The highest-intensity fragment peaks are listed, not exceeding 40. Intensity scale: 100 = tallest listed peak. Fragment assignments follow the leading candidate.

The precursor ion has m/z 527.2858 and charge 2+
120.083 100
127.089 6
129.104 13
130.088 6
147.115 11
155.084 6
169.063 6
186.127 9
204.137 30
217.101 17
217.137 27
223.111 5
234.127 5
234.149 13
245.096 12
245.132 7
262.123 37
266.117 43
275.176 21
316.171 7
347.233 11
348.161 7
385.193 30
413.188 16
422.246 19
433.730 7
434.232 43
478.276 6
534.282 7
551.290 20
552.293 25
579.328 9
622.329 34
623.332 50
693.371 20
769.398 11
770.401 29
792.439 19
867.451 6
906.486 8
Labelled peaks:
147.115: y1
234.149: y2
347.233: y3
478.276: y4
579.328: y5
693.371: y6
792.439: y7
906.486: y8
262.123: b2
129.104: y1-H2O
130.088: y1-NH3
245.096: b2-NH3
234.127: a2
120.083: immonium F
ID: FNVNTMLSK
Probability correct: 0.90
Elemental formula: C46H76N12O14S
Theoretical neutral mass: 1052.5325 Da
Precursor mass error: +23.3 ppm
Explained intensity: 36%
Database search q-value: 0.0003
Taxon: Brochothrix thermosphacta
Observed mass: 1052.557 Da
Residues whose order the peaks leave open: none
Probable second peptide in the scan: EGPFAEFAGK (2+), giving y2 204.137, y3 275.176, y4 422.246, y5 551.290, y6 622.329, y7 769.398

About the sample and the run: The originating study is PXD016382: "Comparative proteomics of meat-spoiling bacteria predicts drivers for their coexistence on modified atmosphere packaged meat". enzyme=trypsin. MS2 spectra: HCD, acquired on Q Exactive HF-X.